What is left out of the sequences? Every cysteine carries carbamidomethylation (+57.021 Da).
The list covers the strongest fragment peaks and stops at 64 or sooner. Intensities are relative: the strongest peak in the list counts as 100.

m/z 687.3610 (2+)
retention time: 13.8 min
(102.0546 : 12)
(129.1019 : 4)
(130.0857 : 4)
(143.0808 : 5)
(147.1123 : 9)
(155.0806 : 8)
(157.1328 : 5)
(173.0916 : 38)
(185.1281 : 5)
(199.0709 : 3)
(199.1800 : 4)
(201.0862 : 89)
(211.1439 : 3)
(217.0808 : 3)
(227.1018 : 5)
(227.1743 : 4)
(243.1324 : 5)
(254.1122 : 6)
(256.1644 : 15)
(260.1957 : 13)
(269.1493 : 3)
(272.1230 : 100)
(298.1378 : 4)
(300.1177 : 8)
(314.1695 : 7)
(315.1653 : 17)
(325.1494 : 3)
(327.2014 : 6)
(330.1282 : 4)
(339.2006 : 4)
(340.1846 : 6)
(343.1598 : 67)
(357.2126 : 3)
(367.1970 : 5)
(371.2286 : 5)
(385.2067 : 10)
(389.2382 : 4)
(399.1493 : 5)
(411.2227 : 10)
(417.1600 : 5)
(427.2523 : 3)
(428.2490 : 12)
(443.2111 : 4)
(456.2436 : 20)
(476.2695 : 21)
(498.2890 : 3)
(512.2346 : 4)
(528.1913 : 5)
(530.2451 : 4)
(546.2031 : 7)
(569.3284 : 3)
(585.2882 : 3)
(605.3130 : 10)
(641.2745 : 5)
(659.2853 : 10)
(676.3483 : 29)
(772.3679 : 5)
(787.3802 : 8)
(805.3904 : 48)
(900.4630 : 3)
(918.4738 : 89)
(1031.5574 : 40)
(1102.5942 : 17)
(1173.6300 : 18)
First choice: AEAAIIEAESEIK
Certainty: almost certain
Mods: none; Theoretical neutral mass: 1372.7086 Da; Precursor mass error: -0.8 ppm; Intensity explained: 87%; Cleavages seen: 11 of 12; Source protein: Major vault protein beta (mvpB, P54659); Neutral mass: 1372.707 Da
Annotated peaks:
272.12,b3
918.47,y8
201.09,b2
343.16,b4
805.39,y7
1031.56,y9
173.09,a2
676.35,y6
476.27,y4
456.24,b5
1173.63,y11
315.17,a4
1102.59,y10
256.16,internal AAI
260.20,y2
428.25,a5
102.05,immonium E
385.21,internal EAAI
605.31,y5
147.11,y1
787.38,y7-H2O
314.17,internal IEA
254.11,b3-H2O
417.16,internal EAES
157.13,internal AI-CO
243.13,internal IE
185.13,internal AI
143.08,internal AA
371.23,y3-H2O
199.18,internal II-CO
443.21,internal IEAE
129.10,y1-H2O
330.13,internal EAE
130.09,y1-NH3
389.24,y3
227.17,internal II
217.08,internal ES
569.33,b6
325.15,b4-H2O
900.46,y8-H2O
199.07,internal ES-H2O
427.25,internal AIIE

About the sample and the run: The study covers Dictyostelium discoideum and Salmonella enterica subsp. enterica serovar Typhimurium str. 14028S. The sample: fraction: gel slice 3. Protease used: trypsin. MS/MS on Q Exactive, fragmentation by HCD.